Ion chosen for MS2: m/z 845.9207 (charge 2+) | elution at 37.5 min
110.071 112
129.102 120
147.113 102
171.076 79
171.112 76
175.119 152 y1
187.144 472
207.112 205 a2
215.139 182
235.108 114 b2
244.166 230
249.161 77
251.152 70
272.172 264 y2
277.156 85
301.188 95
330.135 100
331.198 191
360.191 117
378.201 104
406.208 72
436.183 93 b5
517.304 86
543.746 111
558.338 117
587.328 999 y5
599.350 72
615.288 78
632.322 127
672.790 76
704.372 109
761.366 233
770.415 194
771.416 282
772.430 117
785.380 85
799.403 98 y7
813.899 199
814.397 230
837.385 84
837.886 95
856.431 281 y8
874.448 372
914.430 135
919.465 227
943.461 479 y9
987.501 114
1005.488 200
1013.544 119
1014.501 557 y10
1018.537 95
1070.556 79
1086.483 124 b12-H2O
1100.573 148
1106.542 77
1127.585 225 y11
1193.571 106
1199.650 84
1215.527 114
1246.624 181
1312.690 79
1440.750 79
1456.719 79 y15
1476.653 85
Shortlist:
1) SFSGGQLASGPDPAFPR (prob. 90%)
Formula: C75H111N21O24
Intensity explained: 35%
Backbone bonds with an ion: 10 of 16
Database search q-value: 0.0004
Precursor neutral mass: 1689.827 Da
Order not fixed by the main ion series: S1-F2, S3-G5, P11-D12, P13-F15
Probably mixed in: TIDDPMVSQGLQC[Carbamidomethyl]VK [z=2] - y1 147.113, b2 215.139, y6 704.372, y8 919.465, y9 1018.537, y11 1246.624

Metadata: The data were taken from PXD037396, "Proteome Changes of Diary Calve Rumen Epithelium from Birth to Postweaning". Sampled organism(s): Bos taurus. Sample details: strain: Holstein; material: rumen epithelium. The proteins had been digested by trypsin. The instrument was Q Exactive HF, and the fragmentation method was HCD.